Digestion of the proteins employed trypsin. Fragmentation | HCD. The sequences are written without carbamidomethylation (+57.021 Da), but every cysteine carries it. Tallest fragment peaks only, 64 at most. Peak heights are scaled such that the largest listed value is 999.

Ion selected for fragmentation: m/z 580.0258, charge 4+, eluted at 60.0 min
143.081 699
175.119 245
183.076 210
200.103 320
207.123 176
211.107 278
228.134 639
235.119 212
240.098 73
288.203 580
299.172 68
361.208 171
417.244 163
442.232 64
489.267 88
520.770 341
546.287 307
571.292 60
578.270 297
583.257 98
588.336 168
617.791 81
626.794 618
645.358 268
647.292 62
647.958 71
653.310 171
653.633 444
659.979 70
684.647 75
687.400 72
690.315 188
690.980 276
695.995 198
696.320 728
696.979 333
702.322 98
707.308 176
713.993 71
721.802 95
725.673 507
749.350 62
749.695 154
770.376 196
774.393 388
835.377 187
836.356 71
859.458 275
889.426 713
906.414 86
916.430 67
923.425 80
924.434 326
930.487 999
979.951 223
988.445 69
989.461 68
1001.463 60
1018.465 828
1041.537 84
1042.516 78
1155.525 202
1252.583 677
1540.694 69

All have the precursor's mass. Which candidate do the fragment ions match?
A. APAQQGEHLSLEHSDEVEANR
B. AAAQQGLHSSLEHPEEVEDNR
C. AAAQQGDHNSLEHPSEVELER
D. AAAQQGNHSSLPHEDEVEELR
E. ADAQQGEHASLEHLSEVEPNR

Result: D, AAAQQGNHSSLPHEDEVEELR.

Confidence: high
Peak identities: 143.081 (b2) | 175.119 (y1) | 200.103 (internal AQ) | 207.123 (internal PH-CO) | 235.119 (internal PH) | 288.203 (y2) | 417.244 (y3) | 546.287 (y4) | 578.270 (y9++) | 617.791 (y10-H2O++) | 626.794 (y10++) | 645.358 (y5) | 725.673 (y19+++) | 749.350 (y20+++) | 770.376 (y13++) | 774.393 (y6) | 889.426 (y7) | 924.434 (y16++) | 979.951 (y17-NH3++) | 988.445 (y17++) | 1018.465 (y8) | 1155.525 (y9) | 1252.583 (y10)